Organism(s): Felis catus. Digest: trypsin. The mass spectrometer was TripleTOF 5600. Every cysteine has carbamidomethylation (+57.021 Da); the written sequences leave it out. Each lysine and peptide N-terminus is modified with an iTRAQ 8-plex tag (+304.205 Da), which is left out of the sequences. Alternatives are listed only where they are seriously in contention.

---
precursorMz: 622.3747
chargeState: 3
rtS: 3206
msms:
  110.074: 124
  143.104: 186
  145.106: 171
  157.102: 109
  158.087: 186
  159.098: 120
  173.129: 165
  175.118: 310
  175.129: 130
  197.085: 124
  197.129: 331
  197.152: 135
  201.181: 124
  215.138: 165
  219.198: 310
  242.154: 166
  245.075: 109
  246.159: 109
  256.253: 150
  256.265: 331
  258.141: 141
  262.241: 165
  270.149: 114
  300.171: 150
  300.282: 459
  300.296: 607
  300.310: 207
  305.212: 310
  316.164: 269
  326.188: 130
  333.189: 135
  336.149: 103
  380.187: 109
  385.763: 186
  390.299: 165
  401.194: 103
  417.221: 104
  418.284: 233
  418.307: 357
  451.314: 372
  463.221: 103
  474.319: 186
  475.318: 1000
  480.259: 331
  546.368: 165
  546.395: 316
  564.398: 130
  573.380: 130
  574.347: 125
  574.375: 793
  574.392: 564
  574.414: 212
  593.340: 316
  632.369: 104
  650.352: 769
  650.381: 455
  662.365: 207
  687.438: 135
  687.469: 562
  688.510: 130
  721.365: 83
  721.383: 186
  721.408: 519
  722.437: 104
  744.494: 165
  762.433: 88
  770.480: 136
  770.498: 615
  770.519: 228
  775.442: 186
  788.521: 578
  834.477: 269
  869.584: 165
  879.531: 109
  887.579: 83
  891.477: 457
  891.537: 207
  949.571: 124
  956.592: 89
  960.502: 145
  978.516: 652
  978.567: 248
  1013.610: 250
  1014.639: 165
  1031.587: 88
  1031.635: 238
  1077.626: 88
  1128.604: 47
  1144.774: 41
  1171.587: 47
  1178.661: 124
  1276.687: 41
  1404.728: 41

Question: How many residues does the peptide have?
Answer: 16 residues in total.

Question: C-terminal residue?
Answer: That is arginine (R).

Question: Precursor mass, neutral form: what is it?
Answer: That works out to 1864.102 Da: (m/z − 1.00728) × 3.

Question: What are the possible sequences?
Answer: IGVITVSGLAGLFSAR (confident, 99%)

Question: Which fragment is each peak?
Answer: 175.118 (y1), 246.159 (y2), 305.212 (tag ion), 316.164 (y3-NH3), 333.189 (y3), 390.299 (a1), 463.221 (y4-NH3), 475.318 (b2), 480.259 (y4), 546.395 (a3), 574.392 (b3), 593.340 (y5), 650.352 (y6), 687.469 (b4), 721.408 (y7), 770.498 (b5-H2O), 788.521 (b5), 834.477 (y8), 869.584 (b6-H2O), 887.579 (b6), 956.592 (b7-H2O), 1013.610 (b8-H2O), 1031.635 (b8), 1077.626 (y11), 1178.661 (y12)

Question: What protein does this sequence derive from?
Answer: MICOS complex subunit (APOOL, A0ABI7VTV2), residues 132 to 147.

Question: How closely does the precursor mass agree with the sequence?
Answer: A theoretical m/z of 622.3769 puts the error at -3.5 ppm.

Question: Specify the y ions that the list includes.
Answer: y1, y2, y3, y4, y5, y6, y7, y8, y11 and y12.